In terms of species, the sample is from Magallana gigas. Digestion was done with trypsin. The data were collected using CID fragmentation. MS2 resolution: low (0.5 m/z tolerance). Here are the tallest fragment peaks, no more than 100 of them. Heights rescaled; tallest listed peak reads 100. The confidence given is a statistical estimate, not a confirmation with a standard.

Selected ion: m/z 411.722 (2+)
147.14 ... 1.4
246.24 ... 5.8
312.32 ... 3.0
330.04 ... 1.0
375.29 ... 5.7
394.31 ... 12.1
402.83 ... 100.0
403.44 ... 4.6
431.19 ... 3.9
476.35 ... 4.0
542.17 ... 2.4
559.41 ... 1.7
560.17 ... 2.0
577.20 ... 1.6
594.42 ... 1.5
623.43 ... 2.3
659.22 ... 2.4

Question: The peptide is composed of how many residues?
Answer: 7 residues.

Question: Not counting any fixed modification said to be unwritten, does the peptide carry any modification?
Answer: Modifications to report: none.

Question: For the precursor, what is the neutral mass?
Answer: Evaluating 2 × (m/z − 1.00728) gives 821.429 Da.

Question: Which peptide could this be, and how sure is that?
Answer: QAFTEVK, probability 0.99

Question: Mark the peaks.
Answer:
- y1, 147.14
- y2, 246.24
- y3, 375.29
- y4, 476.35
- y5, 623.43
- y5++, 312.32
- b4-NH3, 431.19
- b6-NH3, 659.22
- precursor-H2O++, 402.83

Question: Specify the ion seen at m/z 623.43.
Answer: m/z 623.43: y5, the last 5 residues (FTEVK), charge 1+.

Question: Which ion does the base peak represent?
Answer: Identity of m/z 402.83: precursor-H2O++ - the whole peptide after loss of water.

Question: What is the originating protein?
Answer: ATP synthase subunit b (A0A8W8J0D1), residues 324 to 330 (other genes whose proteins hold it: 9).